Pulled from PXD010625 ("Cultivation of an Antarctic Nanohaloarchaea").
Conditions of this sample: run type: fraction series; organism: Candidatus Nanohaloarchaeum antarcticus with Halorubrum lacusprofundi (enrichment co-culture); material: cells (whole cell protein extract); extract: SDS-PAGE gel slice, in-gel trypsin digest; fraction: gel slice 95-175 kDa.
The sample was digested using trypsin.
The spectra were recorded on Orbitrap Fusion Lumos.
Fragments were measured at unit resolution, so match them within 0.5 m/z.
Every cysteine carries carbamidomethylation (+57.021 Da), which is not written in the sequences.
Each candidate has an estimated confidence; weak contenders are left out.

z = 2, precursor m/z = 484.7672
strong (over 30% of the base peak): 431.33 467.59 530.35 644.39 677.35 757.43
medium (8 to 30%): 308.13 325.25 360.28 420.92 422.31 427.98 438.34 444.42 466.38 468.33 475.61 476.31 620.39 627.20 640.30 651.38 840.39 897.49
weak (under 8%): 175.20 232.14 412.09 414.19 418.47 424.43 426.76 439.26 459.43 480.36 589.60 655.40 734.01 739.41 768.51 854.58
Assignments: {"y1": 175.20, "y2": 232.14, "b3-NH3": 308.13, "b3": 325.25, "y3": 360.28, "y4-NH3": 414.19, "b4-NH3": 422.31, "y8^2+": 427.98, "y4": 431.33, "b4": 439.26, "y5": 530.35, "y6": 644.39, "y7-H2O": 739.41, "y7": 757.43, "y8": 854.58}
Peptide call: NPLNVAQGR (99%)
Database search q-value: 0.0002